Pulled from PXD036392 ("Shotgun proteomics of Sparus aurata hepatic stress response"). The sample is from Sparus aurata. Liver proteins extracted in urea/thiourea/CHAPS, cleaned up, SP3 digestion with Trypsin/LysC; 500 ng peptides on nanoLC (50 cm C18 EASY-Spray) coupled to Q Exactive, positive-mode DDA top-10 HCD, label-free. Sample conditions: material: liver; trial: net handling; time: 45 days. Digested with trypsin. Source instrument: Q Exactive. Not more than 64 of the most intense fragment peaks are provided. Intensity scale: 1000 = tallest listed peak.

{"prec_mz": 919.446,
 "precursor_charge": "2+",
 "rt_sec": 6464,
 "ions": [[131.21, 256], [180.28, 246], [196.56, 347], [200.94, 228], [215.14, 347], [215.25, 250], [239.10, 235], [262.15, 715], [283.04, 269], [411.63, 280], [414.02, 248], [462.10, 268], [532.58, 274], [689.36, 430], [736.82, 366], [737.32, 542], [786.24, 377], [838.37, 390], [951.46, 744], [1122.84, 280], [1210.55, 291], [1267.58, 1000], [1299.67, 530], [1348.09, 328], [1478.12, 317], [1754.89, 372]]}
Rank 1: ITENIGC(cam)VLTGMTADSR
ID confidence: 0.90
Chemical formula: C74H128N22O28S2 | Matched intensity: 41% | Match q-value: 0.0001 | Source protein: Proteasome subunit alpha type (PSMA6, A0A671XKY8) | Species: Sparus aurata | Measured neutral mass: 1836.877 Da | Order not fixed by the main ion series: I1-T2, E3-I5, C7-V8, G11-D15, S16-R17
Annotated peaks:
| m/z | ion |
|---|---|
| 1267.58 | y12 |
| 951.46 | y9 |
| 262.15 | y2 |
| 737.32 | y7 |
| 838.37 | y8 |
| 215.14 | b2 |
| 1210.55 | y11 |